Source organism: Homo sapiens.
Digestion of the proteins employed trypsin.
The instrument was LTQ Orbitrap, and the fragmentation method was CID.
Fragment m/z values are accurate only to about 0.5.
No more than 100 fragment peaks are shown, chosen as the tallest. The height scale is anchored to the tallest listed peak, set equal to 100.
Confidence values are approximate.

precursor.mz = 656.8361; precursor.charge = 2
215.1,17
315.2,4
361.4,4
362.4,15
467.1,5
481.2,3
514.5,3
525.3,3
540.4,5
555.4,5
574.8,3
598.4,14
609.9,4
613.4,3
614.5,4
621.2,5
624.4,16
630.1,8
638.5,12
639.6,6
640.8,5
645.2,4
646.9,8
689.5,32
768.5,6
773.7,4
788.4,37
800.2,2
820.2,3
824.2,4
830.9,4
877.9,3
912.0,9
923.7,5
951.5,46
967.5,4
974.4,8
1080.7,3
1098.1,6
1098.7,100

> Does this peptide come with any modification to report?
No, none.

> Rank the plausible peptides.
#1 MPPYTVVYFPV (near certain)

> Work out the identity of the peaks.
215.1: y2, 362.4: y3, 525.3: y4, 624.4: y5, 689.5: b6, 788.4: b7, 951.5: b8, 1080.7: b9-H2O, 1098.7: b9

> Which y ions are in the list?
y2, y3, y4 and y5.